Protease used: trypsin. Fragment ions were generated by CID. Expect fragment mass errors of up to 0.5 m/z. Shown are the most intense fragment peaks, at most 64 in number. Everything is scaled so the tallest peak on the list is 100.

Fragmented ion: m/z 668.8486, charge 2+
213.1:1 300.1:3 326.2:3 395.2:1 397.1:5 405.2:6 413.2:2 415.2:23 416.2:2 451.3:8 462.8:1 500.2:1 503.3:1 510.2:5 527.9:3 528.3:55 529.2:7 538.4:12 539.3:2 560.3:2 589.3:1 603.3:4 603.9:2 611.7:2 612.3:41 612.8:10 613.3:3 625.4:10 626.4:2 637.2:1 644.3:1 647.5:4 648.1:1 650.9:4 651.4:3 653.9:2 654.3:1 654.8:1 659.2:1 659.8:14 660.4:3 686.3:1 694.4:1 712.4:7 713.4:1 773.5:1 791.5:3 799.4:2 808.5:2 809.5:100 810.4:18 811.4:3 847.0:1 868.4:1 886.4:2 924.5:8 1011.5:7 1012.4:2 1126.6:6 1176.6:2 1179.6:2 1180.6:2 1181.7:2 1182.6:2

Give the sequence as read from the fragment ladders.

The precursor appears at m/z 668.8486 with charge 2+; its neutral mass is 1335.683 Da.

y ions in order from the C-terminus, measured from water plus a proton (19.018):
y1 451.3: +432.3 = K(+304.21)
y2 538.4: +87.1 = S
y3 625.4: +87.0 = S
y5 809.5: +184.1 = a gap consistent with A + L/I, or P + S
y6 924.5: +115.0 = D
y7 1011.5: +87.0 = S
y8 1126.6: +115.1 = D
Difference between MH+ and the last y ion: 210.1 = a gap consistent with L/I + P

The b ions, taken from the N-terminus, build up from a proton (1.007):
b(n) 326.2: +325.2 = a gap, left open
b(n) 413.2: +87.0 = S
b(n) 528.3: +115.1 = D
b(n) 799.4: +271.1 = a gap consistent with D + R
b(n) 886.4: +87.0 = S
The whole peptide (MH+ - H2O) lies 432.3 above the last b ion, matching K(+304.21)

That gives [210.1]DSD[184.1]SSK(+304.21); these steps do not settle the rest.

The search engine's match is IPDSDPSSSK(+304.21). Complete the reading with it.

IP weighs 210.137, for the gap of 210.1.
PS weighs 184.085, for the gap of 184.1.
The peptide's calculated mass is 1335.684 Da.

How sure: 0.99
Peak assignments: 326.2 -> b3 | 405.2 -> y5++ | 413.2 -> b4 | 451.3 -> y1 | 510.2 -> b5-H2O | 528.3 -> b5 | 529.2 -> b5 isotope | 538.4 -> y2 | 539.3 -> y2 isotope | 612.3 -> y9++ | 625.4 -> y3 | 626.4 -> y3 isotope | 659.8 -> p-H2O++ | 791.5 -> y5-H2O | 799.4 -> b8 | 809.5 -> y5 | 810.4 -> y5 isotope | 886.4 -> b9 | 924.5 -> y6 | 1011.5 -> y7 | 1012.4 -> y7 isotope | 1126.6 -> y8